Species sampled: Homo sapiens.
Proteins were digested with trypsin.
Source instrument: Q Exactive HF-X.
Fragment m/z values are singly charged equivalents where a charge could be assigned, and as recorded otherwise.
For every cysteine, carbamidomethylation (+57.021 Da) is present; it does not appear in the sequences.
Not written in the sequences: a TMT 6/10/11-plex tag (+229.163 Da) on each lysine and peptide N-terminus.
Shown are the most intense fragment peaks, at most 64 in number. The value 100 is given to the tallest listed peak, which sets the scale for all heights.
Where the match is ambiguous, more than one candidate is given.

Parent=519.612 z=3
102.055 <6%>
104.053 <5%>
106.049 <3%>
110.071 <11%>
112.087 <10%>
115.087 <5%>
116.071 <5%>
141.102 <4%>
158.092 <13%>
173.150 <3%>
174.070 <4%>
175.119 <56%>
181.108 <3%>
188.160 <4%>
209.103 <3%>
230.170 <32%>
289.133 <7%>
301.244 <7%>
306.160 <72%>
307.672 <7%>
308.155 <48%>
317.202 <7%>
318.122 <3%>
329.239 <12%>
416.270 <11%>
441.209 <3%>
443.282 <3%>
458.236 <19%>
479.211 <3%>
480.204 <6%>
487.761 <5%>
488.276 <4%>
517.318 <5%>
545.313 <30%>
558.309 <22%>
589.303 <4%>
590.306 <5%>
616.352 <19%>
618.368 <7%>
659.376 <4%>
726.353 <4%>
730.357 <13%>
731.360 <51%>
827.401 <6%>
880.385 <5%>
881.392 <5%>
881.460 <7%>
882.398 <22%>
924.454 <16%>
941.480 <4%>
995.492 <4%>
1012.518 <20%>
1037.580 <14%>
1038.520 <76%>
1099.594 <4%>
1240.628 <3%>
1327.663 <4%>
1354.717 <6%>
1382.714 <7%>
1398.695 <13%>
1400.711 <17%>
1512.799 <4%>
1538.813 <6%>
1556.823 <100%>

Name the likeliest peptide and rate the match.
SVEAPTERPGER (confident, 99%)

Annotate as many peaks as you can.
102.055 [imm E]; 112.087 [imm R-NH3]; 158.092 [y1-NH3]; 175.119 [y1]; 230.170 [intact tag]; 307.672 [y5++]; 317.202 [b1]; 416.270 [b2]; 441.209 [y4-NH3]; 458.236 [y4]; 517.318 [a3]; 545.313 [b3]; 616.352 [b4]; 726.353 [y6-NH3]; 827.401 [y7-NH3]; 924.454 [y8-NH3]; 941.480 [y8]; 995.492 [y9-NH3]; 1012.518 [y9]; 1099.594 [b8]; 1240.628 [y11]; 1354.717 [a11]; 1382.714 [b11]; 1556.823 [p]

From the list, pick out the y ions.
y1, y4, y5, y8, y9 and y11.

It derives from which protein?
Gem-associated protein 8 (GEMIN8, Q9NWZ8), residues 185 to 196.